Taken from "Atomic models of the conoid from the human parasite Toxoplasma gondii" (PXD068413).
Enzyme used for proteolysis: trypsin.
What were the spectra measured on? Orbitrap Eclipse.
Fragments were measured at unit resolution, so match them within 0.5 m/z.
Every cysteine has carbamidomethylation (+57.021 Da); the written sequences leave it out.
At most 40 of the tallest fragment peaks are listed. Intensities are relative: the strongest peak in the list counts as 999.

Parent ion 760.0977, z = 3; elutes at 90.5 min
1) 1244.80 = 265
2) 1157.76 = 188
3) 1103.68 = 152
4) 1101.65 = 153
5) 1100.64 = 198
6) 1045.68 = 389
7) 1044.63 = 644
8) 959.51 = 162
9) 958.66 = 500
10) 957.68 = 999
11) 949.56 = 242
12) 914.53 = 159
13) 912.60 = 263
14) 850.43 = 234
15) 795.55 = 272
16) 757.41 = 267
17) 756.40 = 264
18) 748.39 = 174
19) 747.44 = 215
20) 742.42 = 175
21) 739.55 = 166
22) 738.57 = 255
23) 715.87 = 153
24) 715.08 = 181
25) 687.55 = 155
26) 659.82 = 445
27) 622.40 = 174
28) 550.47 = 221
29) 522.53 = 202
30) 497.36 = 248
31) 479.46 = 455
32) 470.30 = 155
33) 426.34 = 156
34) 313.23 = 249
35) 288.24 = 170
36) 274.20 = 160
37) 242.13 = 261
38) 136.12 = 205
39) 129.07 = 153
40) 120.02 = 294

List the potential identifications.
LQALAAGLGPAASLSPLTQTELR
Reliability: 99%

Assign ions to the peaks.
y8+ at 957.68; y9+ at 1044.63; y8+ isotope at 958.66; y8++ at 479.46; y9+ isotope at 1045.68; b9+ at 795.55; b17-H2O++ at 757.41; y11+ at 1244.80; b2+ at 242.13; b8+ at 738.57; b3+ at 313.23; b5+ at 497.36; b6-H2O+ at 550.47; y6+ at 747.44; y10+ at 1157.76; y14++ at 742.42; y2+ at 288.24; b4+ at 426.34; b13-H2O+ at 1103.68

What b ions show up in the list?
b2, b3, b4, b5, b8 and b9.